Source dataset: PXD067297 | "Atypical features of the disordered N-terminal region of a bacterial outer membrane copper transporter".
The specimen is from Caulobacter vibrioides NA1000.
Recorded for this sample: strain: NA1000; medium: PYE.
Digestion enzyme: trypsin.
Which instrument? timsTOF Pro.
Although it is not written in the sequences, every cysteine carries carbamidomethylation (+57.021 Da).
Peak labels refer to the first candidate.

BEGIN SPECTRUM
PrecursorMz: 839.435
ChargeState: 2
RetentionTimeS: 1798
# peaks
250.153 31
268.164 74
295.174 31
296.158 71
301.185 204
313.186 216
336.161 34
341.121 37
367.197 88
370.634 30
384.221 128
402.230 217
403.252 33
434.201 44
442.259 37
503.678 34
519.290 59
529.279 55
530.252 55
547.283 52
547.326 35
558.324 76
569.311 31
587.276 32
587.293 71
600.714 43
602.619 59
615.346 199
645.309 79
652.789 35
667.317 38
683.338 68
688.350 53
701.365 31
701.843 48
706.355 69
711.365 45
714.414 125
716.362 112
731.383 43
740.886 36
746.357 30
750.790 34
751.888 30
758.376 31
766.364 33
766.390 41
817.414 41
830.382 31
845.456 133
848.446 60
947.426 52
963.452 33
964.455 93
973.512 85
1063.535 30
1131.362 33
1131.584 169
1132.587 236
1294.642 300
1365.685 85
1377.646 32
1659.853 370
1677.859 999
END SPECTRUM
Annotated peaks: y3 at 301.185, y4 at 402.230, y6 at 558.324, y7 at 615.346, y8 at 714.414, y9 at 845.456, y10 at 973.512, y12 at 1131.584, y13 at 1294.642, y14 at 1365.685, y14++ at 683.338, b3 at 313.186, b4 at 384.221, b5 at 547.283, b9 at 964.455, b10 at 1063.535, y15-NH3++ at 731.383, y16-H2O++ at 766.390, b3-H2O at 295.174, b3-NH3 at 296.158, b4-NH3 at 367.197, b5-H2O at 529.279, b5-NH3 at 530.252, b6-NH3 at 587.276, b9-NH3 at 947.426, a5 at 519.290, precursor at 1677.859, y12 13C at 1132.587
Match: QAIAYGTQMVGGVTPGK (0.99)
PTMs: none
Theoretical neutral mass: 1676.8556 Da
Share of listed intensity explained: 67%
Bonds covered: 10 of 16
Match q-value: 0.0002
Taxon: Caulobacter vibrioides
Precursor neutral mass: 1676.855 Da
Cleavage: one end was not made by the enzyme
Residues the ladder does not order: Q1-I3, G6-T7, G12-V13, P15-K17